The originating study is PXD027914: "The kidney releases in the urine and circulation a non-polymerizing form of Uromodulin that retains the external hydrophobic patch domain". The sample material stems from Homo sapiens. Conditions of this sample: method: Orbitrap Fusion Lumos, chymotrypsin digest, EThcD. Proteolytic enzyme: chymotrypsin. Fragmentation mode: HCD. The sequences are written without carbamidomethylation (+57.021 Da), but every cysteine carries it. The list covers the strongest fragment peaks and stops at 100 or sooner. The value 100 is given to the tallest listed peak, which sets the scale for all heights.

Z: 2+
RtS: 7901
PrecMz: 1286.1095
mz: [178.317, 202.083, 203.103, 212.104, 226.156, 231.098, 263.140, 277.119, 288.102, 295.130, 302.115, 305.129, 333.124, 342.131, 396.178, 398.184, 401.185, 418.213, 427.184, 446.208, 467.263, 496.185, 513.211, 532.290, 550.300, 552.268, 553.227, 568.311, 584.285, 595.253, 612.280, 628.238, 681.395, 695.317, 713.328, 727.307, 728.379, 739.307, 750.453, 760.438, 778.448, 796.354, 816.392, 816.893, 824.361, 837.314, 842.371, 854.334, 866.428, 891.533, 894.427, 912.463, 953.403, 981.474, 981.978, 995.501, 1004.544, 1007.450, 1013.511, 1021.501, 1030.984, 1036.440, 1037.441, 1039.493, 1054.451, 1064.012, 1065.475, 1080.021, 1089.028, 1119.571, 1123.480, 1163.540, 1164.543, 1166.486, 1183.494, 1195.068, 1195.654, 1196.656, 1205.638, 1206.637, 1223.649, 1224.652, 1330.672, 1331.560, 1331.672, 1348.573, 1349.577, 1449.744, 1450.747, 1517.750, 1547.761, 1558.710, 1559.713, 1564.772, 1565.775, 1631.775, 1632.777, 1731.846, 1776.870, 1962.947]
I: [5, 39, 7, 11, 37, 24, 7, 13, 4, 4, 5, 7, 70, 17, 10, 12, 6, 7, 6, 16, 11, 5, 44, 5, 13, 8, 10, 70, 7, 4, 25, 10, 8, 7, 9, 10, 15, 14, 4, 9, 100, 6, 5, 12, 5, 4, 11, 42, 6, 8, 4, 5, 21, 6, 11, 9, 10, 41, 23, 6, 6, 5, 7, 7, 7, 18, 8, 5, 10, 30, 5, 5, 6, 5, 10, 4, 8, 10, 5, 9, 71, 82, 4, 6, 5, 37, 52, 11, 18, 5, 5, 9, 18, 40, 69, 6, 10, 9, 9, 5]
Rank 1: SNMLPKGPSTPLPEDPNWN[+0.9840]VTEF (confidence 0.75); else SNMLPKGPSTPLPEDPN[+0.9840]WNVTEF (confidence 0.20)
Too few site-determining ions to place the modification firmly.
Taxon: Homo sapiens | Observed mass: 2570.204 Da
Fragment annotation for the leading candidate:
202.08	b2
277.12	y2-18
295.13	y2
305.13	a3
333.12	b3
342.13	internal PED
396.18	y3
398.18	internal PNW
401.19	internal WN[+0.9840]V
418.21	a4
446.21	b4
467.26	internal PKGPS
513.21	internal DPNW
552.27	internal PLPED
553.23	internal PEDPN
568.31	internal PKGPST
612.28	internal PNWN[+0.9840]V
713.33	internal PNWN[+0.9840]VT
728.38	b7
739.31	internal PEDPNW
796.35	y6
912.46	b9
981.47	b18^2+
981.98	b18^2+ M+1
995.50	b10-18
1007.45	y8
1013.51	b10
1080.02	b20-17^2+
1195.07	b22-17^2+
1195.65	a12
1196.66	a12 M+1
1205.64	b12-18
1223.65	b12
1224.65	b12 M+1
1348.57	y11
1349.58	y11 M+1
1449.74	b14
1450.75	b14 M+1
1558.71	y13
1564.77	b15
1565.78	b15 M+1